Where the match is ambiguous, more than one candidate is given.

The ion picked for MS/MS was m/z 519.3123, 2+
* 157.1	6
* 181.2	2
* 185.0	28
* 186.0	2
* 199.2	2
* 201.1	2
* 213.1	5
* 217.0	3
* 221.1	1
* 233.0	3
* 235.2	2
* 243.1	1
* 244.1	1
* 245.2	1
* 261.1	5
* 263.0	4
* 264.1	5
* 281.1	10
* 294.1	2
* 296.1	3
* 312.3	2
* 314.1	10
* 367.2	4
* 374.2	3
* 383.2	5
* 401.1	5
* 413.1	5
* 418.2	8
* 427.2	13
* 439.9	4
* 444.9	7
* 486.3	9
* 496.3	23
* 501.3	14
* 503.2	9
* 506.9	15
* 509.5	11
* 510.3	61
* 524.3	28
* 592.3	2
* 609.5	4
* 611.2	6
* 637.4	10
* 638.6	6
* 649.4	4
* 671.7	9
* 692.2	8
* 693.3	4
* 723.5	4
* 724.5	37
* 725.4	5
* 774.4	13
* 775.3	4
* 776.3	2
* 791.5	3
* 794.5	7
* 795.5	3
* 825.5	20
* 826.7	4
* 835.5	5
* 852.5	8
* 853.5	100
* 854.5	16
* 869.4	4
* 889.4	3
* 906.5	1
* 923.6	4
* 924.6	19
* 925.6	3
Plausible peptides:
  IAESIPYLK[Label:2H(4)] | 0.99
Modifications: a SILAC label on K9 | Explained intensity: 65% | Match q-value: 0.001 | Organism: Homo sapiens | Order not fixed by the main ion series: L8-K9
Ions assigned: y7 at 853.5 | precursor-H2O²⁺ at 510.3 | y6 at 724.5 | y4 at 524.3 | b2 at 185.0 | b5-H2O at 496.3 | y8 at 924.6 | y7 isotope at 854.5 | y3 at 427.2 | b7 at 774.4 | b3 at 314.1 | y5 at 637.4 | a5 at 486.3 | y7-H2O²⁺ at 418.2 | a2 at 157.1 | b6 at 611.2 | y7-H2O at 835.5 | y2 at 264.1 | y6 isotope at 725.4 | b4-H2O at 383.2 | b7 isotope at 775.3 | b8-H2O at 869.4 | b3-H2O at 296.1 | y8 isotope at 925.6 | y8-H2O at 906.5

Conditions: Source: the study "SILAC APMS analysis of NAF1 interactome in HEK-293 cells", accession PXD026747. The sample under study is from Homo sapiens. The protease used was trypsin. Instrument used: LTQ Orbitrap Elite. Fragment masses are of low resolution, good to about 0.5 m/z.